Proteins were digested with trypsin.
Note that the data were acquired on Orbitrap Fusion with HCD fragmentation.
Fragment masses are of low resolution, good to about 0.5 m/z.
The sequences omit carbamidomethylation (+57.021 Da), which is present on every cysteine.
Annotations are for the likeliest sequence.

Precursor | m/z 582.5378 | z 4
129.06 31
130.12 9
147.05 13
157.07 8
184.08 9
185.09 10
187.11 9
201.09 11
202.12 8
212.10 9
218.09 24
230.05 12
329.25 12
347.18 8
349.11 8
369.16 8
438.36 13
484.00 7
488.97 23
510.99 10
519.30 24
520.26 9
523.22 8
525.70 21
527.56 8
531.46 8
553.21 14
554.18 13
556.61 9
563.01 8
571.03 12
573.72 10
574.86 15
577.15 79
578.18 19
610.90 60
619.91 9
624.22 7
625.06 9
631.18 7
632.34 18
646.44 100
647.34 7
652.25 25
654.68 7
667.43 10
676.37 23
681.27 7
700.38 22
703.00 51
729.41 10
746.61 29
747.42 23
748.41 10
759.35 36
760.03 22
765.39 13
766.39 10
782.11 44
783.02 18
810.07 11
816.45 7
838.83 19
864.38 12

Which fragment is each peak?
y_1 +K = 147.05; y_2 +A = 218.09; y_3 +E = 347.18; y_5 +GD = 519.30; y_6 +L = 632.34; y_9 2+ +TKD = 488.97; y_12 2+ +IRD = 681.27; y_13 2+ +M = 746.61; y_14 2+ +A = 782.11; y_15 2+ +L = 838.83; y_18 3+ +ADV = 654.68; b_2 +ND = 230.05; b_3 2+ +H = 184.08; b_5 +AD = 553.21; b_6 +V = 652.25; b_7 +L = 765.39; b_12 2+ = 676.37; y_1-H2O = 129.06; y_2-NH3 = 201.09; b_2-H2O = 212.10; b_3-H2O = 349.11; b_4 or y_8 2+ = 438.36; y_5 iso1 = 520.26

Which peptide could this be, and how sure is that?
1) NDHADVLAMIRDTKDLGDEAK (prob. 99%)

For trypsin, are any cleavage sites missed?
No cut occurred after R11 and K14, so the count is 2.

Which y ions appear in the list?
y1, y2, y3, y5, y6, y9, y12, y13, y14, y15 and y18.

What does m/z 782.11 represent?
m/z 782.11 is assigned as y_14 2+, that is, the last 14 residues (AMIRDTKDLGDEAK), charge 2+.

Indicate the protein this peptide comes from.
ATP synthase subunit alpha (atpA, A0A147HS48, Sphingomonas sanguinis), residues 474 to 494.